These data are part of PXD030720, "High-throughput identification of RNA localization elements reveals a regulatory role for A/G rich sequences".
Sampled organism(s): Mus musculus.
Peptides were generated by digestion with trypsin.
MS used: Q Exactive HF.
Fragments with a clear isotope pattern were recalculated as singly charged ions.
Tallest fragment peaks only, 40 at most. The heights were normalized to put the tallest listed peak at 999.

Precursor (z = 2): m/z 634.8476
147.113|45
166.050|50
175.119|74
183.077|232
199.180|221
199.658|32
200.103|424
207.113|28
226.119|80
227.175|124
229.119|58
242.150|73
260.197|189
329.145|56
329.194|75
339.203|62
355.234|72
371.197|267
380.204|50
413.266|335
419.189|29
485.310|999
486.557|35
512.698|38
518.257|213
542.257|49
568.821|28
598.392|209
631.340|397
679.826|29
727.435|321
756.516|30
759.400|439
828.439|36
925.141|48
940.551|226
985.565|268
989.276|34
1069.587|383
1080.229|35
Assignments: 147.11 is y1 +K, 260.20 is y2 +L, 485.31 is y4 +PQ, 598.39 is y5 +L, 727.44 is y6 +E, 940.55 is y8 +NV, 1069.59 is y9 +E, 200.10 is b2 +AQ, 329.15 is b3 +E, 542.26 is b5 +NV, 183.08 is b2-NH3, 226.12 is PQ internal, 229.12 is VE internal, 242.15 is QL internal, 339.20 is LPQ internal
Peptide call: AQENVELPQLK
Match probability: 99%
Mods: none
Precursor mass error: +2.7 ppm
Bond coverage: 7 of 10
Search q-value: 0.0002
Source protein: A-kinase anchor protein 12 (Akap12, Q9WTQ5)
Measured neutral mass: 1267.681 Da